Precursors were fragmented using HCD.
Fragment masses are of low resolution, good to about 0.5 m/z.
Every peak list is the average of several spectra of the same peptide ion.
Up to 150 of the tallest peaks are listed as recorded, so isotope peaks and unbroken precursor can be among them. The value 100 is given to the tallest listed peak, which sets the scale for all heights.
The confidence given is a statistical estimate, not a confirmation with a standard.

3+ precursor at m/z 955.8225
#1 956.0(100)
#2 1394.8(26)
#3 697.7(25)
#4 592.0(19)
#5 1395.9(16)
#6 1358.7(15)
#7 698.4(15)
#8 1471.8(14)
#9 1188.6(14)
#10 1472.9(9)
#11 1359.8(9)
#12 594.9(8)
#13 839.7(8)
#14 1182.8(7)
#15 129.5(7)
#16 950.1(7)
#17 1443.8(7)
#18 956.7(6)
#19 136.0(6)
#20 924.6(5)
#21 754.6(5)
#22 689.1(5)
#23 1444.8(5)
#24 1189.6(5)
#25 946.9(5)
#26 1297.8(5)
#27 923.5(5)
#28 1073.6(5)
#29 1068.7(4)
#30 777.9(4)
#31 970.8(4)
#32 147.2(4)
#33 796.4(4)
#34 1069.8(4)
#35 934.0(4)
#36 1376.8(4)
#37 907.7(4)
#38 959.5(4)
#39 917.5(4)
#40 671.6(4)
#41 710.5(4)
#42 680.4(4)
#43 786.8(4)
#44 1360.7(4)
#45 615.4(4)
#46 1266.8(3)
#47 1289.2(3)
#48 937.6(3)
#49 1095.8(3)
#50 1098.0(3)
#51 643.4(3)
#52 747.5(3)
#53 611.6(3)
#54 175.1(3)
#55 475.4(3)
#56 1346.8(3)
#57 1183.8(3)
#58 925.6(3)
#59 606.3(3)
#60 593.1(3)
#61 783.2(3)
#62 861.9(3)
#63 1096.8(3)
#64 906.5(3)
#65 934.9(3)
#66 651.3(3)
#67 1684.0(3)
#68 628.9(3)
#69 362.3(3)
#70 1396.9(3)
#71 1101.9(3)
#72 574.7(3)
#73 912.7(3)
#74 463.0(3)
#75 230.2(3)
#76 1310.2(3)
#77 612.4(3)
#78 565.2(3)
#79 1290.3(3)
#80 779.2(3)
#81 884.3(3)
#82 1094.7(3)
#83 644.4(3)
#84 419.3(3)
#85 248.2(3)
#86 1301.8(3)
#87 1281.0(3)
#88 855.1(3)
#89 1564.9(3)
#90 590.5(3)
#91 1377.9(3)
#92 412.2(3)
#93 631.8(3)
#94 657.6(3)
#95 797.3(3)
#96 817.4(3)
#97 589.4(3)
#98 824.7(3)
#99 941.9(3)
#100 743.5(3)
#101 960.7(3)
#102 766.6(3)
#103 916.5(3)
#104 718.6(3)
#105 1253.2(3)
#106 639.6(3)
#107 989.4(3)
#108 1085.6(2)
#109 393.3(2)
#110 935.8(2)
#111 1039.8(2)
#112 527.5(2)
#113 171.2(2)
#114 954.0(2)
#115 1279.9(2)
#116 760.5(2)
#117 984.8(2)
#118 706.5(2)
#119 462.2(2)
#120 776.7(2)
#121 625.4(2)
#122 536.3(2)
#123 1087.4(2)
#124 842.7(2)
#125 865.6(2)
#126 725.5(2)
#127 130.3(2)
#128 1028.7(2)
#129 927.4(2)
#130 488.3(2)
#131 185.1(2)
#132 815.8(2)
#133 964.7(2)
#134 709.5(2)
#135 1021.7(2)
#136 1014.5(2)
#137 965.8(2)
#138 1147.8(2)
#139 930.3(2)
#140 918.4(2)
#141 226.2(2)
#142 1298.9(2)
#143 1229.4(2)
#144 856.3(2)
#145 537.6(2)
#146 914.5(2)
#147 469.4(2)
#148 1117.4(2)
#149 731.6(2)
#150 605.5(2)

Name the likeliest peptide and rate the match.
VYRYDVYNDLGLPDSGNPRPVLGGTK
ID confidence: 99%
Competing matches: -

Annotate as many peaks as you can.
147.2 is y1+, 248.2 is y2+, 362.3 is y4+, 419.3 is b3+, 475.4 is y5+, 592.0 is y12++, 594.9 is b9++, 671.6 is y7+, 697.7 is y14++, 754.6 is y15++, 783.2 is y16++, 796.4 is b6+, 797.3 is b6+ 13C, 839.7 is y17++, 842.7 is b14++, 907.7 is y9-NH3+, 914.5 is b16++, 924.6 is y9+, 925.6 is y9+ 13C, 959.5 is b7+, 960.7 is b7+ 13C, 1021.7 is y10-NH3+, 1073.6 is b8+, 1095.8 is y11+, 1098.0 is b19++, 1182.8 is y12+, 1183.8 is y12+ 13C, 1188.6 is b9+, 1189.6 is b9+ 13C, 1297.8 is y13+, 1298.9 is y13+ 13C, 1301.8 is b10+, 1358.7 is b11+, 1359.8 is b11+ 13C, 1394.8 is y14+, 1395.9 is y14+ 13C, 1471.8 is b12+, 1472.9 is b12+ 13C, 1564.9 is y16+, 1684.0 is b14+

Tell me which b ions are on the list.
b3, b6, b7, b8, b9, b10, b11, b12, b14, b16 and b19.